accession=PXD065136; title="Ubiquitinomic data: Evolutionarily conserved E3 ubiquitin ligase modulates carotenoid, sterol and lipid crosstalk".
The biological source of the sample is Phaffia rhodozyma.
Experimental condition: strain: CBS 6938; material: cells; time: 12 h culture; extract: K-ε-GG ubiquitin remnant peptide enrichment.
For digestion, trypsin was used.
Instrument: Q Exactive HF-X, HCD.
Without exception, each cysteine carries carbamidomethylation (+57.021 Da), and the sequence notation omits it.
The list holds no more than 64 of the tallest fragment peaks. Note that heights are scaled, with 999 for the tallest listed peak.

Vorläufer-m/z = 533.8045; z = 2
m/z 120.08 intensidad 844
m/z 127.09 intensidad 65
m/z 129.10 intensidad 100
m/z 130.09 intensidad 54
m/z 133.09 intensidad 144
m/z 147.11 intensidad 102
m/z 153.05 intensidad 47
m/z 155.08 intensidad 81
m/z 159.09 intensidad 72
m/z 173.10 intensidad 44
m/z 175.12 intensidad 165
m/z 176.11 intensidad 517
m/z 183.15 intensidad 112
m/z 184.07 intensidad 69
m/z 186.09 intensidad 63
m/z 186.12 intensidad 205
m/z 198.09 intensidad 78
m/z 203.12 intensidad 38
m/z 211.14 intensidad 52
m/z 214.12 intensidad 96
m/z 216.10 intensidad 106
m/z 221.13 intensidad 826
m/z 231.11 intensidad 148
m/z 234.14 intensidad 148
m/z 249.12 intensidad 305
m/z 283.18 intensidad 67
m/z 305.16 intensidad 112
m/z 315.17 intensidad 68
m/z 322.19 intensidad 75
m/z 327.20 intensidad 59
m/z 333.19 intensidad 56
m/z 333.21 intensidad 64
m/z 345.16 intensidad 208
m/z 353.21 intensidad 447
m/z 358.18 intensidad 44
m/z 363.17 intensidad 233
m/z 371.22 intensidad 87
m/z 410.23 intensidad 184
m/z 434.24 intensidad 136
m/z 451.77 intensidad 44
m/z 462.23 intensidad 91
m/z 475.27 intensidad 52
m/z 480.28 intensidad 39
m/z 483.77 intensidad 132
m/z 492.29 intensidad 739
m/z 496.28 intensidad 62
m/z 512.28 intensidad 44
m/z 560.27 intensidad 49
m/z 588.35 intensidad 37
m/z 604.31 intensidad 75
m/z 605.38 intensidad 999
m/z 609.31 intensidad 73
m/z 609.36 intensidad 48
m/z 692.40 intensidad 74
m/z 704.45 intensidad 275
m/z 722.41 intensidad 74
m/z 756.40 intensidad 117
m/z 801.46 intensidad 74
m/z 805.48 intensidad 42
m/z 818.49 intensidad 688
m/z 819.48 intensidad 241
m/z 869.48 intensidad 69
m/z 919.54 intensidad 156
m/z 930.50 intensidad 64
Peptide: FTNVIGIFR (prob. 0.99)
Modifications: none
Chemical formula: C51H79N13O12
Monoisotopic mass: 1065.5971 Da
Error: -2.5 ppm
Explained intensity: 63%
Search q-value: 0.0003
Source protein: 2-hydroxyacid dehydrogenase (A0A0F7SIV3)
Stretches of unproven order: G6-I7
Labelled peaks:
imm F 120.08
y1 175.12
internal NV-28 186.12
internal TN-18 198.09
internal NV 214.12
internal TN 216.10
a2 221.13
b2-18 231.11
b2 249.12
y2-17 305.16
internal TNV 315.17
y2 322.19
internal NVI 327.20
b3-18 345.16
b3 363.17
a4 434.24
b4 462.23
y4-17 475.27
y4 492.29
y5-17 588.35
y5 605.38
y6 704.45
y7-17 801.46
y7 818.49
y8 919.54